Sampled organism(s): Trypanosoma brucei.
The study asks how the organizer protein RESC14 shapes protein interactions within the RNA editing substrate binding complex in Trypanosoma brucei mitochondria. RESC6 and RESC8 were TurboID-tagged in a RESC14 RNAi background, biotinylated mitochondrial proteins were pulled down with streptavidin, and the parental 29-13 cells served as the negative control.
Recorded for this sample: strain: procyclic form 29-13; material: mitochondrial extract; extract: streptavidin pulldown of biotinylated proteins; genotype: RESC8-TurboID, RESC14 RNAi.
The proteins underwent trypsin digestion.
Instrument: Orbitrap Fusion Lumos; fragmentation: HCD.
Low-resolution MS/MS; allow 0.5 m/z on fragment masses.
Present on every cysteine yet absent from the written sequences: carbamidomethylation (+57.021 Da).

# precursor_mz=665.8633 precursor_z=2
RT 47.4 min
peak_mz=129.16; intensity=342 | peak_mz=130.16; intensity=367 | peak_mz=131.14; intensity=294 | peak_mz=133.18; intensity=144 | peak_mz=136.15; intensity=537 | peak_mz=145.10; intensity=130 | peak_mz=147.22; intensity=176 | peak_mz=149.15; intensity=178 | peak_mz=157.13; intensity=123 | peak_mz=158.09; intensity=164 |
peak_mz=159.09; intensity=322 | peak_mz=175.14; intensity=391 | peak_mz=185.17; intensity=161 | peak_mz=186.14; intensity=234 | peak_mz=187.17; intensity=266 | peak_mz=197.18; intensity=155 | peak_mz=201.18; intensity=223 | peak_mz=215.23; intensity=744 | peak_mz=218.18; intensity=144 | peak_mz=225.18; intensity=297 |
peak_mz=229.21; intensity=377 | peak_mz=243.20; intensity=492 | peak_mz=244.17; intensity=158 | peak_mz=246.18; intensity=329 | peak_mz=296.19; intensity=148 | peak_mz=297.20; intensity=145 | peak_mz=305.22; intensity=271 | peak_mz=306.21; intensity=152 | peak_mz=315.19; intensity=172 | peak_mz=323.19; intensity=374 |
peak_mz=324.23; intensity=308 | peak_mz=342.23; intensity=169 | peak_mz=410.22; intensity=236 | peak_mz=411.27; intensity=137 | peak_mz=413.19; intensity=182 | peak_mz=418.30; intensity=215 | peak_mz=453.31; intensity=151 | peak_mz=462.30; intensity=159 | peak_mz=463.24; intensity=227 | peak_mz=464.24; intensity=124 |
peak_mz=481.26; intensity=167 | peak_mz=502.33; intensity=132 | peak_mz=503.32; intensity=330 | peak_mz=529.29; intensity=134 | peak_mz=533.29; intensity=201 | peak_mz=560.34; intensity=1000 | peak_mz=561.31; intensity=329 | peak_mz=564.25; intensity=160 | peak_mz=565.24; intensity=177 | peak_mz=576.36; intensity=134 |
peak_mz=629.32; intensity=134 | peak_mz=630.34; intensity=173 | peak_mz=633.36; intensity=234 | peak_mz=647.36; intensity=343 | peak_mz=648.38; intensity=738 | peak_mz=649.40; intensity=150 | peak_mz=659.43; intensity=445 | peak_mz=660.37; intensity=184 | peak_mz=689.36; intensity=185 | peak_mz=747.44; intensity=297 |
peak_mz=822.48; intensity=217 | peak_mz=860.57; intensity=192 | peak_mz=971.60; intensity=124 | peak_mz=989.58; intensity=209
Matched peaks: [(129.16, "y1-H2O"), (147.22, "y1"), (201.18, "y2-NH3"), (215.23, "a2"), (218.18, "y2"), (225.18, "b2-H2O"), (243.20, "b2"), (342.23, "b3"), (418.30, "y4"), (453.31, "b4-H2O"), (533.29, "y5"), (630.34, "y6-H2O"), (648.38, "y6"), (649.40, "y6 iso1"), (747.44, "y7"), (860.57, "y8"), (971.60, "y9-H2O"), (989.58, "y9")]
Interpretation: EIVELVN(deam)DTVAK
Estimated confidence: 98%
Modifications: deamidation on N7
Elemental formula: C58H99N13O22
Monoisotopic mass: 1329.7028 Da
Error: +7.0 ppm
Share of listed intensity explained: 31%
Cleavages seen: 9 of 11
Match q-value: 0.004
Source protein: Prokaryotic-type class I peptide chain release factors domain-containing protein (Tb10.70.7440, Q38CG3)
Position in protein: 594-605
Observed mass: 1329.712 Da
Order not shown by the fragments: E1-I2, T9-V10